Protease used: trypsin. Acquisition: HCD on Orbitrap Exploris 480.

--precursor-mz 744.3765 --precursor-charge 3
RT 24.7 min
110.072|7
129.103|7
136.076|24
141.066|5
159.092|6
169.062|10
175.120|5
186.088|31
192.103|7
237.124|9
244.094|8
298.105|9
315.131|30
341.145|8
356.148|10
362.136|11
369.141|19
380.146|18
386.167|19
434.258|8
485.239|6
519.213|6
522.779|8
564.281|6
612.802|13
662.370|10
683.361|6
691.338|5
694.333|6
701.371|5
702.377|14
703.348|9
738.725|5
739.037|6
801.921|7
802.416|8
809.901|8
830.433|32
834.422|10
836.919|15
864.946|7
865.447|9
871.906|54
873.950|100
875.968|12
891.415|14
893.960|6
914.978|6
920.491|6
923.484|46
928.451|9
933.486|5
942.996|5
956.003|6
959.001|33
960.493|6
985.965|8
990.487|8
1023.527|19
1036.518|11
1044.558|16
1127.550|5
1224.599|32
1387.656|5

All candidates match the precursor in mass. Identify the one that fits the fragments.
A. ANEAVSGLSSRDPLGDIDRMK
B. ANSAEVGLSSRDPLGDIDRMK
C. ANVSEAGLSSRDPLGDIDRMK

A

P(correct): 99%
Ion assignments:
- y3, 434.258
- y5, 662.370
- y7, 834.422
- y9, 1044.558
- y9 2+, 522.779
- y14 2+, 801.921
- y15 2+, 830.433
- y16 2+, 873.950
- y17 2+, 923.484
- y18 2+, 959.001
- y19 2+, 1023.527
- b2, 186.088
- b3, 315.131
- b4, 386.167
- b5, 485.239
- y1-H2O, 129.103
- y16-H2O 2+, 864.946
- y17-NH3 2+, 914.978
- b2-NH3, 169.062
- b3-NH3, 298.105
- b4-NH3, 369.141
- NE internal, 244.094
- y14 2+ isotope, 802.416
- y16-H2O 2+ isotope, 865.447